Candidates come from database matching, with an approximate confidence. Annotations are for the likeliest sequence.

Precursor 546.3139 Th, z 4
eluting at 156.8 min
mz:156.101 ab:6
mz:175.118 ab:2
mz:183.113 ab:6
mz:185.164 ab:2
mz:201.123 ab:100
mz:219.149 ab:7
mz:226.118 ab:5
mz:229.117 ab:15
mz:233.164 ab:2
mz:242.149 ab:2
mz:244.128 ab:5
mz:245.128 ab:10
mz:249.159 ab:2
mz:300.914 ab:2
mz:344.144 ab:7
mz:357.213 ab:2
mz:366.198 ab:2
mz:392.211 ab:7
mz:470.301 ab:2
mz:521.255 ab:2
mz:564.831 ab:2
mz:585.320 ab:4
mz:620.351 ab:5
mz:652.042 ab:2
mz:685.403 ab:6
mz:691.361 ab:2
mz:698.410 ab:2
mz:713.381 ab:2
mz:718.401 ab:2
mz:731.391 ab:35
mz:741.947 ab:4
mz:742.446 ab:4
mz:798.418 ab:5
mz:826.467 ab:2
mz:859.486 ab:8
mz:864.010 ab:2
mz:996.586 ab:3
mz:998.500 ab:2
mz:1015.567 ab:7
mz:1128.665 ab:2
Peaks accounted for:
- 392.211: y4
- 521.255: y5
- 731.391: y7
- 366.198: y7++
- 859.486: y8
- 1015.567: y10
- 1128.665: y11
- 564.831: y11++
- 685.403: y13++
- 741.947: y14++
- 652.042: y18+++
- 229.117: b2
- 344.144: b3
- 713.381: y7-H2O
- 620.351: y12-NH3++
- 201.123: a2
- 242.149: internal IQ
- 244.128: internal DK
- 357.213: internal IDK
- 742.446: y14++ 13C
Best candidate: DIDIDKLIQLGVKPLESSAK, firm
Calculated monoisotopic mass: 2181.2256 Da
Error: +0.4 ppm
Bonds covered: 10 of 19
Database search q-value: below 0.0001
Neutral mass: 2181.226 Da

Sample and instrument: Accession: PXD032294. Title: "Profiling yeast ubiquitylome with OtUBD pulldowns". Sample organism: Saccharomyces cerevisiae. The proteins underwent trypsin digestion. MS used: Q Exactive.